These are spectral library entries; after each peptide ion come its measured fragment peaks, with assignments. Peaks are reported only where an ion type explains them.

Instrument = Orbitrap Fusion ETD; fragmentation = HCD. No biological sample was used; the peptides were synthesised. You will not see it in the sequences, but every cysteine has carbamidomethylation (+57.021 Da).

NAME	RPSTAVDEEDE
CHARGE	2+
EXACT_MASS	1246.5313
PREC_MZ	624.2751
mz, intensity, assignment
263.087, 1000, y2
985.457, 985, b9
612.347, 978, b6
856.417, 885, b8
727.379, 771, b7
245.076, 705, y2-H2O
1100.488, 673, b10
148.060, 604, y1
102.055, 338, imm. E
374.122, 284, y3-H2O
513.279, 249, b5
615.266, 214, parent-H2O 2+
728.373, 204, b7 iso1
957.459, 180, a9
584.345, 172, a6
392.132, 171, y3
428.715, 92, b8 2+
130.049, 90, y1-H2O
967.439, 83, b9-H2O
550.746, 75, b10 2+
185.091, 74, PS internal
489.149, 72, DEED internal
1082.485, 70, b10-H2O
484.225, 69, b9-H2O 2+
442.239, 61, b4
254.160, 51, b2
157.097, 47, PS-CO internal
Est. probability: 99%

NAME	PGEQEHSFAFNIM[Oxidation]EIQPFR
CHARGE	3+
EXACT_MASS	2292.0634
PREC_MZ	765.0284
mz, intensity, assignment
622.770, 1000, b11 2+
419.240, 859, y3
936.458, 785, y7
789.426, 731, y6
547.299, 577, y4
492.214, 478, b9 2+
660.384, 468, y5
872.464, 440, y7-CH4SO
120.081, 400, imm. F
983.419, 376, b9
565.750, 304, b10 2+
175.119, 294, y1
679.307, 275, b12 2+
1244.540, 237, b11
1130.484, 231, b10
817.849, 225, b14 2+ iso1
1049.543, 212, y8
614.257, 193, b11-NH3 2+
743.699, 187, parent-CH4SO 3+
817.346, 185, b14 2+
678.280, 176, b6
456.697, 153, b8 2+
383.162, 147, b7 2+
912.386, 146, b8
985.537, 136, y8-CH4SO
390.169, 130, IM[Oxidation]E internal
530.276, 121, y4-NH3
752.823, 120, b13 2+
1163.583, 120, y9
1357.622, 100, b12
402.216, 97, y3-NH3
277.087, 95, M[Oxidation]E internal
529.286, 92, y4-H2O
284.124, 90, b3
771.415, 87, y6-H2O
468.733, 87, y7 2+
262.119, 87, FN internal
412.182, 86, b4
541.224, 86, b5
525.274, 82, y8 2+
Est. probability: 99%

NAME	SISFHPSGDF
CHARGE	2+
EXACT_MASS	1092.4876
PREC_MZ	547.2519
mz, intensity, assignment
173.128, 1000, a2
893.378, 549, y8
522.219, 285, y5
120.081, 192, imm. F
201.123, 190, b2
372.166, 186, SFH internal
166.086, 118, y1
110.071, 103, imm. H
659.280, 85, y6
928.414, 82, b9
572.283, 47, b5
641.269, 46, y6-H2O
354.156, 45, SFH-H2O internal
357.139, 43, PSGD internal
235.122, 40, HP internal
806.344, 33, y7
544.288, 28, a5
875.369, 26, y8-H2O
281.113, 22, y2
288.155, 16, b3
285.134, 15, FH internal
185.092, 14, PS internal
Est. probability: 99%